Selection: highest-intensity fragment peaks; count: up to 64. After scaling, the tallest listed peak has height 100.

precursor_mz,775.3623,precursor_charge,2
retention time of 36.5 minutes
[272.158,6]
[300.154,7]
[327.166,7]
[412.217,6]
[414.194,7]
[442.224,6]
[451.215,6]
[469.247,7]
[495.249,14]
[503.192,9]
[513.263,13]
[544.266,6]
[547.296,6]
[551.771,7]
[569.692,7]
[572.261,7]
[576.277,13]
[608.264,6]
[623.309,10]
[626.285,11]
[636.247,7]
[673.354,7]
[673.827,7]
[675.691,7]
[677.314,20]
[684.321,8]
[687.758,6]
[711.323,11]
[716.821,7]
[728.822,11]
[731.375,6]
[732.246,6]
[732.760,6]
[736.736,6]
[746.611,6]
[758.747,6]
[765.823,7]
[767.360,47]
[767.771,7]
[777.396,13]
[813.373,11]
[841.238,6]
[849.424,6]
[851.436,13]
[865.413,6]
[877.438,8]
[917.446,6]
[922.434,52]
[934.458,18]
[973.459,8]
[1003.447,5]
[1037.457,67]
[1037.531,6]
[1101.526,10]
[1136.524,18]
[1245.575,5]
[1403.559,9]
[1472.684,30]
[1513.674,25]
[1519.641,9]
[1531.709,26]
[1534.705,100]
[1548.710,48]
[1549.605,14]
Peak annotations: 623.31 is y5, 865.41 is y7, 922.43 is y8, 1037.46 is y9, 1136.52 is y10, 300.15 is b3, 414.19 is b4, 513.26 is b5, 813.37 is b8, 673.35 is y6-CH4SO, 973.46 is y9-CH4SO, 673.83 is y12-NH3++, 495.25 is b5-H2O, 272.16 is a3
Peptide: DALNVDGQNTM(ox)DIK
How sure: confident, 99%
Could also be: nothing close
Modified residues: oxidation on M11
Chemical formula: C62H104N18O26S
Calculated mass: 1548.7090 Da
Precursor error: +0.7 ppm
Share of listed intensity explained: 27%
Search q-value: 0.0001
Observed mass: 1548.710 Da

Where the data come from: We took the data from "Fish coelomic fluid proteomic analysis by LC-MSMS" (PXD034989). Protein digestion was performed with trypsin. Instrument: timsTOF Pro.